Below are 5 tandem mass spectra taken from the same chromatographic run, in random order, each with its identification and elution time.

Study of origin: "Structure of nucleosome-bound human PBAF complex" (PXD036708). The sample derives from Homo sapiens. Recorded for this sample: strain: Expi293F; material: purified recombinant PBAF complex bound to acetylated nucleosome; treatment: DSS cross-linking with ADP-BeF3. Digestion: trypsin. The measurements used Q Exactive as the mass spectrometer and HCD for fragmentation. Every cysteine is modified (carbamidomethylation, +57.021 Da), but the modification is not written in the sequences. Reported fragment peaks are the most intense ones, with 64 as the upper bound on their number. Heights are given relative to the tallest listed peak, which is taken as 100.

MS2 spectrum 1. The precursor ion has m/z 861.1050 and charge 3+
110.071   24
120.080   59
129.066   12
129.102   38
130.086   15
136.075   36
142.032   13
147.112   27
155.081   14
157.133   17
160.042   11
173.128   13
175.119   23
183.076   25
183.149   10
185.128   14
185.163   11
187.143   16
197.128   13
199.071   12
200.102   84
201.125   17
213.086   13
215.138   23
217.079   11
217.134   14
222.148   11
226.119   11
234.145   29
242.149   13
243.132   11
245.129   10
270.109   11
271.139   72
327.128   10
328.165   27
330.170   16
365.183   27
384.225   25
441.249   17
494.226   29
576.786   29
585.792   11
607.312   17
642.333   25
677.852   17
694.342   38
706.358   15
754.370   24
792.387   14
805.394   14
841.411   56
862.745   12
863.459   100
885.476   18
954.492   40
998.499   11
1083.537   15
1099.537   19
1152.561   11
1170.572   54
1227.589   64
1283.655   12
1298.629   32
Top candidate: AQALGPDTPFTAIAGSEIFSLEMSK (very likely, 90%)
Annotated peaks: 147.112 is y(1), 234.145 is y(2), 365.183 is y(3), 494.226 is y(4), 607.312 is y(5), 694.342 is y(6), 841.411 is y(7), 954.492 is y(8), 1083.537 is y(9), 585.792 is y(10)²⁺, 1227.589 is y(11), 1298.629 is y(12), 706.358 is y(13)²⁺, 200.102 is b(2), 271.139 is b(3), 384.225 is b(4), 441.249 is b(5), 754.370 is b(8), 998.499 is b(10), 1099.537 is b(11), 1170.572 is b(12), 1283.655 is b(13), 129.102 is y(1)-H2O, 130.086 is y(1)-NH3, 576.786 is y(10)-H2O²⁺, 183.076 is b(2)-NH3, 1152.561 is b(12)-H2O, 129.066 is int AG, 155.081 is int GP, 157.133 is int AL-CO, 173.128 is int SL-CO, 185.128 is int AL, 201.125 is int SL, 213.086 is int PD, 215.138 is int EI-CO, 217.134 is int PF-CO, 242.149 is int ALG, 243.132 is int EI, 245.129 is int PF, 270.109 is int GPD, 120.080 is imm(F)
Retention time: 120.8 min

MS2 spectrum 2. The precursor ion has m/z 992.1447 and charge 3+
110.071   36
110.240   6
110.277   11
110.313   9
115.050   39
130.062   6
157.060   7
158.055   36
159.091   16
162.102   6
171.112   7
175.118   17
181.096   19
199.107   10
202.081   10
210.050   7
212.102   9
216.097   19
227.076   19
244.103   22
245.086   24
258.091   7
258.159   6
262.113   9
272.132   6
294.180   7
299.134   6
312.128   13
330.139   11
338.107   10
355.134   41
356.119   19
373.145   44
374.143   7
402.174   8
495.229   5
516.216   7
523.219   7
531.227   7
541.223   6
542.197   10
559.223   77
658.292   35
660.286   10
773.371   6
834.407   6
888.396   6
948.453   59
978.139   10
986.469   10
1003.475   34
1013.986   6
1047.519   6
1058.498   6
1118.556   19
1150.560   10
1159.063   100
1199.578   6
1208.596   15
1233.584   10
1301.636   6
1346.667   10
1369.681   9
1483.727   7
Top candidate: [Carbamyl]-NSQWVPTLPNSSHHLDAVPCSTTINR (very likely, 90%)
Annotated peaks: 175.118 is y(1), 948.453 is y(8), 1047.519 is y(9), 1118.556 is y(10), 1233.584 is y(11), 1346.667 is y(12), 1483.727 is y(13), 1003.475 is y(18)²⁺, 1159.063 is y(21)²⁺, 1208.596 is y(22)²⁺, 1301.636 is y(23)²⁺, 158.055 is b(1), 245.086 is b(2), 373.145 is b(3), 559.223 is b(4), 658.292 is b(5), 1013.986 is b(18)²⁺, 272.132 is y(2)-NH3, 1150.560 is y(21)-NH3²⁺, 227.076 is b(2)-H2O, 355.134 is b(3)-H2O, 356.119 is b(3)-NH3, 542.197 is b(4)-NH3, 130.062 is a(1), 531.227 is a(4), 986.469 is prec-NH3³⁺, 171.112 is int AV, 181.096 is int PT-H2O, 199.107 is int PT, 202.081 is int NS, 212.102 is int PN, 216.097 is int SQ, 258.091 is int PC, 299.134 is int PNS, 312.128 is int SSH, 402.174 is int SQW, 523.219 is int PNSSH, 110.071 is imm(H), 159.091 is imm(W)
Retention time: 70.5 min

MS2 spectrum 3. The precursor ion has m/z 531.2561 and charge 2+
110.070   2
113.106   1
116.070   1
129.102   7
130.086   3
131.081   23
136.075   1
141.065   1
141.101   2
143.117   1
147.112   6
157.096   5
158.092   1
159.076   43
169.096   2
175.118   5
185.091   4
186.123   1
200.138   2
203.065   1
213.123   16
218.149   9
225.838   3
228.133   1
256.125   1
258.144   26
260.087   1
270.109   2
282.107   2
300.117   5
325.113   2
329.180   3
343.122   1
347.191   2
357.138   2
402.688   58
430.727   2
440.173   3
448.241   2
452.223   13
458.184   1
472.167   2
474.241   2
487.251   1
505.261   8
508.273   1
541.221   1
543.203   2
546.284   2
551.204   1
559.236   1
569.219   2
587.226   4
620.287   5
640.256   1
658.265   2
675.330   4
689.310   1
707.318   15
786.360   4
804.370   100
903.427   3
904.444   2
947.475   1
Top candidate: SAVPSDGTEAK (near certain, 99%)
Annotated peaks: 147.112 is y(1), 218.149 is y(2), 347.191 is y(3), 448.241 is y(4), 505.261 is y(5), 620.287 is y(6), 707.318 is y(7), 804.370 is y(8), 402.688 is y(8)²⁺, 452.223 is y(9)²⁺, 159.076 is b(2), 258.144 is b(3), 129.102 is y(1)-H2O, 130.086 is y(1)-NH3, 200.138 is y(2)-H2O, 329.180 is y(3)-H2O, 487.251 is y(5)-H2O, 689.310 is y(7)-H2O, 786.360 is y(8)-H2O, 141.065 is b(2)-H2O, 131.081 is a(2), 157.096 is int PS-CO, 185.091 is int PS, 203.065 is int SD, 260.087 is int SDG, 282.107 is int PSD-H2O, 300.117 is int PSD, 357.138 is int PSDG, 458.184 is int PSDGT, 587.226 is int PSDGTE
Retention time: 14.3 min

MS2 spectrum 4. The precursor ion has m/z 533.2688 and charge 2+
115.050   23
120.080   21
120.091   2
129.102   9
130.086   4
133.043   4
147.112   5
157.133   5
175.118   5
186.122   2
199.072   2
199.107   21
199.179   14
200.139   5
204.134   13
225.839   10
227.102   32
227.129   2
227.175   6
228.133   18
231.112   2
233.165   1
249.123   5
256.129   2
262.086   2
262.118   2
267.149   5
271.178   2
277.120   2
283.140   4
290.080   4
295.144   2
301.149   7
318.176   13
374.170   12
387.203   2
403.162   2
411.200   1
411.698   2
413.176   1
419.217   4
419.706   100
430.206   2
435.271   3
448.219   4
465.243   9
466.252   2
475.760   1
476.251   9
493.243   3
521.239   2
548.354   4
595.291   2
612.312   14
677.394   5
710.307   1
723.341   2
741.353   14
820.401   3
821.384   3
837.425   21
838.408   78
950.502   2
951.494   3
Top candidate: [Carbamyl]-ALPEFFNGK (very likely, 85%)
Annotated peaks: 147.112 is y(1), 204.134 is y(2), 318.176 is y(3), 465.243 is y(4), 612.312 is y(5), 741.353 is y(6), 838.408 is y(7), 419.706 is y(7)²⁺, 951.494 is y(8), 476.251 is y(8)²⁺, 115.050 is b(1), 228.133 is b(2), 129.102 is y(1)-H2O, 130.086 is y(1)-NH3, 186.122 is y(2)-H2O, 301.149 is y(3)-NH3, 448.219 is y(4)-NH3, 595.291 is y(5)-NH3, 723.341 is y(6)-H2O, 820.401 is y(7)-H2O, 821.384 is y(7)-NH3, 200.139 is a(2), 199.107 is int PE-CO, 227.102 is int PE, 262.118 is int FN, 267.149 is int FF-CO, 295.144 is int FF, 374.170 is int PEF, 521.239 is int PEFF, 120.080 is imm(F)
Retention time: 94.3 min

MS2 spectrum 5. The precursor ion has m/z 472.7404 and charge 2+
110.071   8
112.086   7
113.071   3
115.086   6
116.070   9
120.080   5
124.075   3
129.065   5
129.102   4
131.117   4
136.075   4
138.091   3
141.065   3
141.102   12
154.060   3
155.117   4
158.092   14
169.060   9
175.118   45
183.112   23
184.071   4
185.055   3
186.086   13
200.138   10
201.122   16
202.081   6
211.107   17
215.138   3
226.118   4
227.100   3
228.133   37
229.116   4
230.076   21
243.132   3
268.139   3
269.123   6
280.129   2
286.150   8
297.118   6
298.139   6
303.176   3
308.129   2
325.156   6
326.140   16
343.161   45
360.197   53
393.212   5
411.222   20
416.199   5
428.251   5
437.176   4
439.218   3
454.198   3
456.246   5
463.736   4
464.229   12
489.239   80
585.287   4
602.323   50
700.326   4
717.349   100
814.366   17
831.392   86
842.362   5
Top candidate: INDIEGQR (near certain, 99%)
Annotated peaks: 175.118 is y(1), 303.176 is y(2), 360.197 is y(3), 489.239 is y(4), 602.323 is y(5), 717.349 is y(6), 831.392 is y(7), 416.199 is y(7)²⁺, 228.133 is b(2), 343.161 is b(3), 456.246 is b(4), 585.287 is b(5), 158.092 is y(1)-NH3, 286.150 is y(2)-NH3, 700.326 is y(6)-NH3, 814.366 is y(7)-NH3, 211.107 is b(2)-NH3, 439.218 is b(4)-NH3, 200.138 is a(2), 428.251 is a(4), 463.736 is prec-H2O²⁺, 464.229 is prec-NH3²⁺, 186.086 is int GQ, 201.122 is int DI-CO, 202.081 is int ND-CO, 215.138 is int IE-CO, 229.116 is int DI, 230.076 is int ND, 243.132 is int IE, 112.086 is imm(R-NH3)
Retention time: 45.8 min